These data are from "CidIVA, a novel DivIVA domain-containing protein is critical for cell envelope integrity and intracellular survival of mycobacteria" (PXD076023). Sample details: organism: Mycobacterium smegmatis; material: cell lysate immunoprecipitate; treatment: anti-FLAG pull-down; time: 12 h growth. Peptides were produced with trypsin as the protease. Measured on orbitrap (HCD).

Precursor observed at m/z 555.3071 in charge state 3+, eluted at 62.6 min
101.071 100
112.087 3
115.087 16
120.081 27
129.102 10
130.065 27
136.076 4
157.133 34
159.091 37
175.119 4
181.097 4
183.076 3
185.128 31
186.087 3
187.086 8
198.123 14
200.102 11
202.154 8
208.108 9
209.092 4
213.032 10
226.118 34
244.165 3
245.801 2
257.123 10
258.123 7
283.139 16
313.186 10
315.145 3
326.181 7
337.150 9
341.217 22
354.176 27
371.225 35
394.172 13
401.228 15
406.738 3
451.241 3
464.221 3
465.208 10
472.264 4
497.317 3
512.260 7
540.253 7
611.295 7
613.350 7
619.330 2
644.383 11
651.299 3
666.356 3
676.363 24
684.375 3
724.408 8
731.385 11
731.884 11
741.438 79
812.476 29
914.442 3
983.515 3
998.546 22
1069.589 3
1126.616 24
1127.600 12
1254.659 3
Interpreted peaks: 244.165 is y2, 341.217 is y3, 497.317 is y4, 644.383 is y5, 741.438 is y6, 371.225 is y6²⁺, 812.476 is y7, 406.738 is y7²⁺, 998.546 is y8, 1069.589 is y9, 1126.616 is y10, 1254.659 is y11, 676.363 is y12²⁺, 185.128 is b2, 313.186 is b3, 666.356 is b7, 129.102 is y1-H2O, 724.408 is y6-NH3, 619.330 is y11-NH3²⁺, 731.884 is y13-NH3²⁺, 157.133 is a2, 186.087 is internal-QG, 198.123 is internal-QP-CO, 200.102 is internal-AQ, 226.118 is internal-QP, 257.123 is internal-QGA, 258.123 is internal-AW, 283.139 is internal-PQG, 315.145 is internal-GAW, 354.176 is internal-QPQ, 401.228 is internal-PFR, 472.264 is internal-APFR, 540.253 is internal-PQGAW, 611.295 is internal-PQGAWA, 101.071 is Imm-Q, 112.087 is Imm-R-NH3, 120.081 is Imm-F, 159.091 is Imm-W
Suggested sequence: LAQPQGAWAPFRPPK
Conf.: high, 99%
Mods: none | Calculated monoisotopic mass: 1662.8994 Da | Precursor error: +0.0 ppm | Backbone bonds with an ion: 12 of 14 | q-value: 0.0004 | Observed mass: 1662.899 Da | Residues the ladder does not order: L1-A2, P14-K15